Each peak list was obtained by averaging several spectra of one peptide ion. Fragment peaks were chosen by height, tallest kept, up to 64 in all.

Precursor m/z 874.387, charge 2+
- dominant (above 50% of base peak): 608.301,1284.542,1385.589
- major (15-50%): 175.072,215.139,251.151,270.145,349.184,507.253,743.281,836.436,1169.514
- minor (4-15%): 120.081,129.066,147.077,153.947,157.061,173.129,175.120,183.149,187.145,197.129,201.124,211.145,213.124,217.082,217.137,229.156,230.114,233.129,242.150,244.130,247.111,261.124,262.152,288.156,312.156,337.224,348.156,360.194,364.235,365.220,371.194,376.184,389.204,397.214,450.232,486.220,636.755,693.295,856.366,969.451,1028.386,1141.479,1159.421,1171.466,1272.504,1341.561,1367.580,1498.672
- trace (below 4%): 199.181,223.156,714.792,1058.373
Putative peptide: SSITDC[Carbamidomethyl]M[Oxidation]IICTGTSSR, 0.99
Modifications: carbamidomethylation on C6 and oxidation on M7 | Formula: C67H118N20O28S3 | Calculated monoisotopic mass: 1746.7587 Da | Intensity explained: 34% | Backbone bonds with an ion: 9 of 15 | From protein: Ribosomal silencing factor RsfS (rsfS, P0AAT6) | Protein's organism: Escherichia coli | Order not shown by the fragments: D5-C10
Fragment matches: a2 = 147.077, b2-H2O = 157.061, b2 = 175.072, y1 = 175.120, y2 = 262.152, b3-H2O = 270.145, b3 = 288.156, y3 = 349.184, b4-H2O = 371.194, b4 = 389.204, y4 = 450.232, b5-H2O = 486.220, y5 = 507.253, y6 = 608.301, y7-H2O = 693.295, y12-H2O = 1341.561

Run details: Source organism: Escherichia coli. Fragmentation was done with HCD.